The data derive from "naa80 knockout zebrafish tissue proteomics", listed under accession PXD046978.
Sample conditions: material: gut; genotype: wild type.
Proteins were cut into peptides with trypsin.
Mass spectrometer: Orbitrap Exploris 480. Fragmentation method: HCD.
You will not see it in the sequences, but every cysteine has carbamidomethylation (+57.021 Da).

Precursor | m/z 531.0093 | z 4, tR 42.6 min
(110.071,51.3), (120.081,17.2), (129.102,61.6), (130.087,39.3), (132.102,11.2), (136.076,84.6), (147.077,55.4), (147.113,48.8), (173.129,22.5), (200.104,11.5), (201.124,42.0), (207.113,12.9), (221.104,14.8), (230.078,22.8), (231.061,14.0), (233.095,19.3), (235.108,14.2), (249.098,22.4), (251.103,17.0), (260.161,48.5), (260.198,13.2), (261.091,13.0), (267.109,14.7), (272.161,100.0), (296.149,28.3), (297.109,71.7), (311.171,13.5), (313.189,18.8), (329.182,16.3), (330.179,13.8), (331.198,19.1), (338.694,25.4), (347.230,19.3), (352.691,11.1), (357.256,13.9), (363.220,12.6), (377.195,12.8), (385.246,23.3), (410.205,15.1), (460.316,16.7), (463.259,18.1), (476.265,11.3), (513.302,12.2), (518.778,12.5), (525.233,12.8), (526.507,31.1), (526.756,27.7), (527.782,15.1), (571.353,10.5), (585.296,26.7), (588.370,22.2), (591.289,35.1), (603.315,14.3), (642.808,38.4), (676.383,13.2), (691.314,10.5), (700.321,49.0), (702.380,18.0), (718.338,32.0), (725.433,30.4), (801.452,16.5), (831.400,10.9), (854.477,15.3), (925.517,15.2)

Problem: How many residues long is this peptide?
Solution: The peptide is 18 residues long.

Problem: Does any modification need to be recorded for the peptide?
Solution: Negative.

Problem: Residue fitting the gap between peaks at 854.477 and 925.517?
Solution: For a gap of 71.040, the match is alanine (A), with residue mass 71.037.

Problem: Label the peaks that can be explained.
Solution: 110.071 imm. H, 129.102 y1-H2O, 130.087 y1-NH3, 147.113 y1, 173.129 int(LS-CO), 201.124 int(LS), 231.061 int(DD), 249.098 b2-H2O, 260.198 y2, 267.109 b2, 296.149 b5-H2O++, 311.171 int(QLS-H2O), 329.182 int(QLS), 347.230 y3, 352.691 b6-H2O++, 363.220 y6++, 377.195 b3-H2O, 410.205 b7-H2O++, 460.316 y4, 463.259 y8++, 476.265 b4-H2O, 518.778 y9-H2O++, 525.233 b9-H2O++, 526.507 prec-H2O++++, 526.756 prec-NH3++++, 527.782 y9++, 571.353 y5-NH3, 585.296 y10++, 588.370 y5, 591.289 b5-H2O, 642.808 y11++, 691.314 y12-H2O++, 700.321 y12++, 725.433 y6, 854.477 y7, 925.517 y8

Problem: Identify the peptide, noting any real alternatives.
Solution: EHKVDLDDDEAEHQLSLK [high]

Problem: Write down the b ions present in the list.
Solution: b2.

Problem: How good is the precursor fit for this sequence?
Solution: m/z (calc) = 531.0078; error = +2.8 ppm.

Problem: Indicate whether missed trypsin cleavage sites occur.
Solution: 1 missed: after K3.